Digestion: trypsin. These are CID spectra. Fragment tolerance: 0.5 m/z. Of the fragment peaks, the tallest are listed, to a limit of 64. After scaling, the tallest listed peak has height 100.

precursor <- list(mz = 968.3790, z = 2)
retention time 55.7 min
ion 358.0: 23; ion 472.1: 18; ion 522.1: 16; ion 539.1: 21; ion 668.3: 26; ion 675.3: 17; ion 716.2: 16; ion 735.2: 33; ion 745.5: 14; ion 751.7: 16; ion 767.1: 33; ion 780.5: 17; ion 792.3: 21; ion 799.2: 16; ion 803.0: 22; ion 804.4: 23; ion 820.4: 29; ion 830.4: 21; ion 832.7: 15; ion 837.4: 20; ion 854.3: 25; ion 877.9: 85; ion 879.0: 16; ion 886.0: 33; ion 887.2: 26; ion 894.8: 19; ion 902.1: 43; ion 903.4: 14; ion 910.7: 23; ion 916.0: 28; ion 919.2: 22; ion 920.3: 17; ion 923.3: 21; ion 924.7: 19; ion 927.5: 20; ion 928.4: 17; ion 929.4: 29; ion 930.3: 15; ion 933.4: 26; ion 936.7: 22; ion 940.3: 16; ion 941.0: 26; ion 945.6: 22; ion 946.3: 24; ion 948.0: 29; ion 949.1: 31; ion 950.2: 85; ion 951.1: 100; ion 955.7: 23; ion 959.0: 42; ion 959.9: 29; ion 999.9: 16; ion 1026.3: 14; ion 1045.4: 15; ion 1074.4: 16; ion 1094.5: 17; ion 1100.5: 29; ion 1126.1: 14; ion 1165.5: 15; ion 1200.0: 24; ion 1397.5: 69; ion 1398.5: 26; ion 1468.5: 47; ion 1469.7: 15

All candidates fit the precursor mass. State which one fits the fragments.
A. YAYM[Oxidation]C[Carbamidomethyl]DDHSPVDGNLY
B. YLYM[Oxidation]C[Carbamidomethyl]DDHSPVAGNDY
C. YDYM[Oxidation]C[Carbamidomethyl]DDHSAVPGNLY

B, YLYM[Oxidation]C[Carbamidomethyl]DDHSPVAGNDY.

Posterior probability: 0.99
Fragment assignments: 539.1 -> y(5), 735.2 -> y(7), 1074.4 -> y(10), 675.3 -> y(12)++, 830.4 -> y(14)++, 1397.5 -> b(11), 1468.5 -> b(12), 522.1 -> y(5)-NH3, 877.9 -> b(15)++ or y(15)-H2O++, 1398.5 -> b(11) isotope, 1469.7 -> b(12) isotope